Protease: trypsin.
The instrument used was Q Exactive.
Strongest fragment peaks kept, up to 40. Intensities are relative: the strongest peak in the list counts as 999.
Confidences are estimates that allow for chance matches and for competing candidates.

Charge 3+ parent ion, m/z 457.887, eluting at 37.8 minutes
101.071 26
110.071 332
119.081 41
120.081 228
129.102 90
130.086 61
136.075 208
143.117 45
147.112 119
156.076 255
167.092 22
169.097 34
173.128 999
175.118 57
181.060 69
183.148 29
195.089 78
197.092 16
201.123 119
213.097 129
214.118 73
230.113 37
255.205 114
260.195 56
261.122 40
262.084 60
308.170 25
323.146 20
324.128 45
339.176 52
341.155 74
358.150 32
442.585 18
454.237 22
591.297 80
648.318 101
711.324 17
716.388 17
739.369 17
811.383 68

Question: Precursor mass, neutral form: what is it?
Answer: The neutral mass is 1370.639 Da, from (m/z − 1.00728) × 3.

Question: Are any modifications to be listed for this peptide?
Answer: Yes, report oxidation on M5.

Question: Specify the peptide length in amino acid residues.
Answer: Its length is 12 residues.

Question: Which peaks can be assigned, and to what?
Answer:
101.071: Imm-Q
110.071: Imm-H
136.075: Imm-Y
156.076: y1
173.128: a2
195.089: y2-H2O
201.123: b2
213.097: y2
214.118: internal VN
262.084: internal NM[Oxidation]
308.170: internal GHL
323.146: y3-H2O
324.128: y3-NH3
341.155: y3
358.150: internal YGH
454.237: y4
591.297: y5
648.318: y6
811.383: y7

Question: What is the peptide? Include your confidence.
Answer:
  SIVNM[Oxidation]YGHLQGH [near certain]